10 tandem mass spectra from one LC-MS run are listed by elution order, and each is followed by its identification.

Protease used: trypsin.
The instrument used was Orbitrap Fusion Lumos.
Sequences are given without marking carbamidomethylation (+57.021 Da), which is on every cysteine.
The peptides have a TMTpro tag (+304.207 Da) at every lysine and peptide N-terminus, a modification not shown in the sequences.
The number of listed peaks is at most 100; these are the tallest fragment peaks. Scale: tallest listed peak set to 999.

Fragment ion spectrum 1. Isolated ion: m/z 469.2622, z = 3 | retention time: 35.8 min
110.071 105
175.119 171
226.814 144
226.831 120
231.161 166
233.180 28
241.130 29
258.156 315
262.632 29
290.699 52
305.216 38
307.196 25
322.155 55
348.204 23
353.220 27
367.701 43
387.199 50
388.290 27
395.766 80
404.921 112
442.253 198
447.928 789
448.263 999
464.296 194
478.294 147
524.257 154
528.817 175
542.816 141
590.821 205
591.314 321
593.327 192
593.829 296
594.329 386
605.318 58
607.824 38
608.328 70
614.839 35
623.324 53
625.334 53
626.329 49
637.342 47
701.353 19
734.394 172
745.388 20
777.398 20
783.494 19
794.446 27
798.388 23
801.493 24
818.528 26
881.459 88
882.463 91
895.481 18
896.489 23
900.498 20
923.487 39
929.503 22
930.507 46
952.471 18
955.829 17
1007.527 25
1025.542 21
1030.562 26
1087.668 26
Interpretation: RFPLHEM[Oxidation]R (confidence 0.90)
Theoretical neutral mass: 1404.7621 Da
Error: +1.9 ppm
Share of listed intensity explained: 52%
What each peak is:
mz,ion
448.26,parent-CH4SO+++ 13C
447.93,parent-CH4SO+++
258.16,y2-CH4SO
734.39,y6-CH4SO
175.12,y1
231.16,b1++
524.26,y4-CH4SO
478.29,b5++
542.82,b6++
110.07,H immonium
882.46,y7-CH4SO 13C
881.46,y7-CH4SO
322.16,y2
387.20,y3-CH4SO
637.34,y5-CH4SO
305.22,whole tag
607.82,b7-NH3++
353.22,b3++
818.53,b4
801.49,b4-NH3
798.39,y6

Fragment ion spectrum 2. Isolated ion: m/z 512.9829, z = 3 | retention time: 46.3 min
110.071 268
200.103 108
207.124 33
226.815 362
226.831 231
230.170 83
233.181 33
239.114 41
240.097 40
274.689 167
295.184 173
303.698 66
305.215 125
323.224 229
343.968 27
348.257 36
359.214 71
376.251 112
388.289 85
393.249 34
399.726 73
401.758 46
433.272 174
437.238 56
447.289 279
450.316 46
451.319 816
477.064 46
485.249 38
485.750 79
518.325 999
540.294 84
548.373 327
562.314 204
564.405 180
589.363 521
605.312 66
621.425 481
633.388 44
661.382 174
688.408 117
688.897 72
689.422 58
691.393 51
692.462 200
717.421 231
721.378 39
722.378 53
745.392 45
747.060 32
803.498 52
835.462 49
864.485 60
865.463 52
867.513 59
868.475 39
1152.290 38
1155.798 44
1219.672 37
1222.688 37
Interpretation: AAAAQQAGLK (confidence 0.99)
Theoretical neutral mass: 1535.9281 Da
Error: -0.8 ppm
Share of listed intensity explained: 50%
What each peak is:
mz,ion
518.33,b3
451.32,y1
589.36,b4
621.43,y3
447.29,b2
717.42,b5
692.46,y4
564.41,y2
305.22,whole tag
376.25,b1
200.10,int(AQ)
689.42,a5
803.50,y5-NH3
348.26,a1

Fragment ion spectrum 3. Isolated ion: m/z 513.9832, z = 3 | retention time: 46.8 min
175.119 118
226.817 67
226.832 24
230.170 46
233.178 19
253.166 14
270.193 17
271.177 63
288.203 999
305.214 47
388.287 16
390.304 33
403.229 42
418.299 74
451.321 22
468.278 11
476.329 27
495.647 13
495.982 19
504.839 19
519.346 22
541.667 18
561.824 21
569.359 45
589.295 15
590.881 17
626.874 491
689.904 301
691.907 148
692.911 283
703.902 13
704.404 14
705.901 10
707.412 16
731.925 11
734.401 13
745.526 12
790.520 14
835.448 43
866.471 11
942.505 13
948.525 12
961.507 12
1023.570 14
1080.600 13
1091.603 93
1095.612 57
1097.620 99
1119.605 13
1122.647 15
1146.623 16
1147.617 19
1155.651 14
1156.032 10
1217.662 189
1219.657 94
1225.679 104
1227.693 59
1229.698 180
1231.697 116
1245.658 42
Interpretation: ITKGEDLR (confidence 0.99)
Theoretical neutral mass: 1538.9277 Da
Error: +0.0 ppm
Share of listed intensity explained: 47%
What each peak is:
mz,ion
288.20,y2
626.87,b6++
175.12,y1
418.30,b1
271.18,y2-NH3
305.21,whole tag
569.36,b5++
403.23,y3
390.30,a1
476.33,b3++
519.35,b2
561.82,y7++
504.84,b4++
270.19,y2-H2O
589.30,y5
1122.65,y7
734.40,int(KGED)

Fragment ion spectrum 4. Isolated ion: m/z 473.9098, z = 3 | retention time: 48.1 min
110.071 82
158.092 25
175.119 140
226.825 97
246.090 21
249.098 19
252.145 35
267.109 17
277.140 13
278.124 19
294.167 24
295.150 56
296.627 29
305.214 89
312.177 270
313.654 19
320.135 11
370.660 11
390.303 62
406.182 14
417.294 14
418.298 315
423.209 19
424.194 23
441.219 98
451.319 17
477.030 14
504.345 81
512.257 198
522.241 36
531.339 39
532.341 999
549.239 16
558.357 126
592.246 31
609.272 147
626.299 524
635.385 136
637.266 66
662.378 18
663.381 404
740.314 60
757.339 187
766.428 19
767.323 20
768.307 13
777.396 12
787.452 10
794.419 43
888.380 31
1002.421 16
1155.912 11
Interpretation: LNMMNAEHR (confidence 0.99)
Theoretical neutral mass: 1418.7083 Da
Error: -0.5 ppm
Share of listed intensity explained: 86%
What each peak is:
mz,ion
532.34,b2
626.30,y5
663.38,b3
418.30,b1
312.18,y2
512.26,y4
757.34,y6
609.27,y5-NH3
175.12,y1
635.39,a3
441.22,y3
305.21,whole tag
110.07,H immonium
504.35,a2
390.30,a1
740.31,y6-NH3
295.15,y2-NH3
794.42,b4
888.38,y7
158.09,y1-NH3
294.17,y2-H2O
424.19,y3-NH3
246.09,int(NM)
313.65,y5++
423.21,y3-H2O
766.43,a4
249.10,int(EH-H2O)
267.11,int(EH)
1002.42,y8
777.40,b4-NH3
370.66,y6-NH3++

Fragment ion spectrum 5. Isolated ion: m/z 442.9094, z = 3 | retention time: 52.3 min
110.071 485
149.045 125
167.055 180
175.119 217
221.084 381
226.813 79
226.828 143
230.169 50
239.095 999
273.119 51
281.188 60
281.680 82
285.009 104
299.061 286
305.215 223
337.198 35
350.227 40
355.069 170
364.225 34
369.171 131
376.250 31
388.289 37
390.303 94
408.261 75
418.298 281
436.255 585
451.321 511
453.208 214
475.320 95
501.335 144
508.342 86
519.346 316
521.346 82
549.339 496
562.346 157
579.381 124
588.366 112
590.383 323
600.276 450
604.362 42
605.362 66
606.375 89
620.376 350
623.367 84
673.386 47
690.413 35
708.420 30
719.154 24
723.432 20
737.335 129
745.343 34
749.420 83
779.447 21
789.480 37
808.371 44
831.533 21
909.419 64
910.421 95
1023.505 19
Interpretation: LTAHFYDR (confidence 0.99)
Theoretical neutral mass: 1325.7053 Da
Error: +0.8 ppm
Share of listed intensity explained: 34%
What each peak is:
mz,ion
110.07,H immonium
600.28,y4
590.38,b3
519.35,b2
418.30,b1
305.22,whole tag
175.12,y1
453.21,y3
501.34,b2-H2O
369.17,y5++
737.34,y5
390.30,a1
909.42,y7
273.12,y2-NH3
808.37,y6
364.23,b4++

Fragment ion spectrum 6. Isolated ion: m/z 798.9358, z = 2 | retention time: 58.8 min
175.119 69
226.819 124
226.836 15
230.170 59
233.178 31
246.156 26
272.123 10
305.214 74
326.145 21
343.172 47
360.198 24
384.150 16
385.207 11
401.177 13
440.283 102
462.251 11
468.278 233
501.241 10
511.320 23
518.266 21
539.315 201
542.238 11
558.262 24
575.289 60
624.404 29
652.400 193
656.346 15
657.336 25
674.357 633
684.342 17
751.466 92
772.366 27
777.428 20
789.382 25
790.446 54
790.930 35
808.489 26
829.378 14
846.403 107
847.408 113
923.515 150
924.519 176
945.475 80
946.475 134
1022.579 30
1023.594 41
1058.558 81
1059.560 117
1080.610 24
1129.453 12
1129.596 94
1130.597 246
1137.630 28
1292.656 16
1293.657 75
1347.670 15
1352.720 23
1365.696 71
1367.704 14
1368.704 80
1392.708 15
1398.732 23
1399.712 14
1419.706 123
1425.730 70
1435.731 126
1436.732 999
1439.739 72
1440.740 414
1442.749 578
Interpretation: YALVGDVGGTNAR (confidence 0.99)
Theoretical neutral mass: 1595.8592 Da
Error: -1.4 ppm
Share of listed intensity explained: 43%
What each peak is:
mz,ion
674.36,y7
468.28,b1
539.32,b2
652.40,b3
924.52,b6 13C
923.52,b6
847.41,y9 13C
846.40,y9
440.28,a1
1129.60,y12
751.47,b4
1058.56,y11
945.48,y10
305.21,whole tag
175.12,y1
575.29,y6
343.17,y3-NH3
1022.58,b7
624.40,a3
246.16,y2
808.49,b5
657.34,y7-NH3
789.38,y8
360.20,y3
558.26,y6-NH3
511.32,a2
518.27,y5
656.35,y7-H2O
829.38,y9-NH3
385.21,int(LVGD)
501.24,y5-NH3
272.12,int(VGD)

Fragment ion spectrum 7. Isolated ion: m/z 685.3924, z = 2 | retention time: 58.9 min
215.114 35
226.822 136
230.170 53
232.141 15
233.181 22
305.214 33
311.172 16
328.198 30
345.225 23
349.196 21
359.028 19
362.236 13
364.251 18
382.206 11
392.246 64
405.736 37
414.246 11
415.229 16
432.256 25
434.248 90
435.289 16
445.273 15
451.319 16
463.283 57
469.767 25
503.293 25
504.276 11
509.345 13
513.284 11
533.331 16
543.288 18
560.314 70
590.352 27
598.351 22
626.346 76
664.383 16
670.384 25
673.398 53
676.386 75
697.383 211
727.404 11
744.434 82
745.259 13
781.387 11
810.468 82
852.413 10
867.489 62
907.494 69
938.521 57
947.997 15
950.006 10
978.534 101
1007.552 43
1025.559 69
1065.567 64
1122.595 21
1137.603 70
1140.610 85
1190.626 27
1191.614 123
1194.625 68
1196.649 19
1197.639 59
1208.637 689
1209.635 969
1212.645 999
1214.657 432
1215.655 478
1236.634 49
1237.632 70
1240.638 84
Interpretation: SAYALGASLGR (confidence 0.99)
Theoretical neutral mass: 1368.7686 Da
Error: +1.2 ppm
Share of listed intensity explained: 23%
What each peak is:
mz,ion
697.38,b4
978.53,y10
810.47,b5
744.43,y8
626.35,b3
676.39,parent-H2O++
560.31,y6
1025.56,b8
907.49,y9
392.25,b1
867.49,b6
938.52,b7
463.28,b2
673.40,y7
1007.55,b8-H2O
215.11,y2-NH3
305.21,whole tag
328.20,y3-NH3
432.26,y4
503.29,y5
345.23,y3
598.35,a3
364.25,a1
543.29,y6-NH3
415.23,y4-NH3
435.29,a2
232.14,y2
445.27,b2-H2O
414.25,y4-H2O
727.40,y8-NH3

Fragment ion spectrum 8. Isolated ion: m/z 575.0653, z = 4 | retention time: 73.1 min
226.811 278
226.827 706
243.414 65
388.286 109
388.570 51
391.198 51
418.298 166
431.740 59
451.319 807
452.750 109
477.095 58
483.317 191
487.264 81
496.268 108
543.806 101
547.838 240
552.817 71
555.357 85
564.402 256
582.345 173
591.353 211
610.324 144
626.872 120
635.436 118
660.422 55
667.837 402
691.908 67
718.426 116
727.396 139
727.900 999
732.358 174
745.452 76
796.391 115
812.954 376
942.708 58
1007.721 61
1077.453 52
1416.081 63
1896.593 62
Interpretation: LHYWSLDDEQAAIK (confidence 0.99)
Theoretical neutral mass: 2296.2349 Da
Error: -1.2 ppm
Share of listed intensity explained: 39%
What each peak is:
mz,ion
451.32,y1
667.84,b8++
564.40,y2
732.36,b9++
418.30,b1
610.32,b7++
635.44,y3
718.43,b3
796.39,b10++
452.75,b4++
496.27,b5++
543.81,b6-H2O++
555.36,b2
487.26,b5-H2O++

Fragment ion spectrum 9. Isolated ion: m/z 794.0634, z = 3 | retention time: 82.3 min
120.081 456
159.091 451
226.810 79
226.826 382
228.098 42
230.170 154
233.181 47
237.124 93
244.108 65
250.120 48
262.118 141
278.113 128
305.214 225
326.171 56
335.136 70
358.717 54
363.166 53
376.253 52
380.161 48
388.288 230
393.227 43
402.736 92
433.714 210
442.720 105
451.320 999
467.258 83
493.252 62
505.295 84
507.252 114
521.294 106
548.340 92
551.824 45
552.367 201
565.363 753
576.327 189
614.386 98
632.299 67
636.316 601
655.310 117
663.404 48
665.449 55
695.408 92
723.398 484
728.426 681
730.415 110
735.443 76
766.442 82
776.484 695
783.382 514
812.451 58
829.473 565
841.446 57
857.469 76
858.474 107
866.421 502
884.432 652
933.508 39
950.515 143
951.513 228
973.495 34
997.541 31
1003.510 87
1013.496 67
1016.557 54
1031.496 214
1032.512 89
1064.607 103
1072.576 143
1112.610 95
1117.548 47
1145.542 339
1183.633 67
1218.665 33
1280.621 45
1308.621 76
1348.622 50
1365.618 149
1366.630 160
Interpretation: TDDFTFNYGWTYNK (confidence 0.99)
Theoretical neutral mass: 2379.1669 Da
Error: +0.6 ppm
Share of listed intensity explained: 60%
What each peak is:
mz,ion
451.32,y1
565.36,y2
728.43,y3
884.43,b5
636.32,b3
829.47,y4
783.38,b4
866.42,b5-H2O
120.08,F immonium
159.09,W immonium
1145.54,b7
305.21,whole tag
1031.50,b6
1366.63,b9 13C
1365.62,b9
1072.58,y6
262.12,int(FN)
278.11,int(NY)
521.29,b2
548.34,y2-NH3
1003.51,a6
335.14,int(NYG)
1013.50,b6-H2O
244.11,int(GW)
812.45,y4-NH3
363.17,int(TFN)
250.12,int(NY-CO)
1117.55,a7
997.54,y5-H2O

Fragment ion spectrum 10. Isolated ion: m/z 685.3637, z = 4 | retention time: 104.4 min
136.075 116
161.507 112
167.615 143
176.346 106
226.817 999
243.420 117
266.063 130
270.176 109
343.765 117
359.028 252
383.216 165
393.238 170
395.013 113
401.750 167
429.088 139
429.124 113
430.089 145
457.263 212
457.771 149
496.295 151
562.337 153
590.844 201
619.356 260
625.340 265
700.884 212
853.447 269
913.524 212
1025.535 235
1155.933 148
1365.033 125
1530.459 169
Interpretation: VMIHQPLGGYQGQATDIEIHAR (confidence 0.99)
Theoretical neutral mass: 2737.4295 Da
Error: -1.4 ppm
Share of listed intensity explained: 44%
What each peak is:
mz,ion
853.45,y7
625.34,y5
619.36,b9++
1025.54,y9
913.52,b5
457.26,b5++
700.88,b10++
590.84,b8++
393.24,b4++
383.22,y3
562.34,b7++
496.30,y4
136.08,Y immonium